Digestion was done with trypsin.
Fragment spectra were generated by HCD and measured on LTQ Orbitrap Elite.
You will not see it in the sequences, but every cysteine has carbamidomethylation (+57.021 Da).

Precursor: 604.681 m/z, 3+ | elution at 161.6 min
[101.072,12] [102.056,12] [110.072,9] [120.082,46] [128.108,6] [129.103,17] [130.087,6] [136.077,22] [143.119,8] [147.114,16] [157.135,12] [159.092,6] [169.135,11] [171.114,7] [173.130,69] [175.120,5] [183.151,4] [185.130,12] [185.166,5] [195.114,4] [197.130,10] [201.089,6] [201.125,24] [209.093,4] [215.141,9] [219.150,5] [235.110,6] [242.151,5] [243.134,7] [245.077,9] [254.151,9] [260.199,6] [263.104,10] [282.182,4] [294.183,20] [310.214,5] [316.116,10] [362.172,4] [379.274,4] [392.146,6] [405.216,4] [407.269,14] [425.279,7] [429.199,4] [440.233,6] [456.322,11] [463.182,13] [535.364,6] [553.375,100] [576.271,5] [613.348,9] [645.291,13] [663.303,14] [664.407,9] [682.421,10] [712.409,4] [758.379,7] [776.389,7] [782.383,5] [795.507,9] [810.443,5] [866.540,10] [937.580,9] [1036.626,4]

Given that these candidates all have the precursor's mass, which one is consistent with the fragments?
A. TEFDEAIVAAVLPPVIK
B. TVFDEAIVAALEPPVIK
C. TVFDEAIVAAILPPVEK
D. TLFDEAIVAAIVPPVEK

Candidate B: TVFDEAIVAALEPPVIK. Matched ions (b and y): 4 for A, 11 for B, 9 for C and 2 for D.

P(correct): 0.99
Matched peaks: 147.114 y1, 260.199 y2, 456.322 y4, 553.375 y5, 682.421 y6, 795.507 y7, 866.540 y8, 937.580 y9, 201.125 b2, 663.303 b6, 776.389 b7, 129.103 y1-H2O, 130.087 y1-NH3, 664.407 y6-H2O, 645.291 b6-H2O, 758.379 b7-H2O, 173.130 a2, 143.119 internal VA-CO, 157.135 internal AI-CO, 169.135 internal PV-CO, 171.114 internal VA, 185.130 internal AI, 195.114 internal PP, 197.130 internal PV, 201.089 internal EA, 215.141 internal LE-CO, 235.110 internal FD-CO, 242.151 internal VAA, 243.134 internal LE, 245.077 internal DE, 263.104 internal FD, 294.183 internal PPV, 310.214 internal PVI, 316.116 internal DEA, 362.172 internal VFD, 392.146 internal FDE, 407.269 internal PPVI, 429.199 internal DEAI, 102.056 immonium E, 120.082 immonium F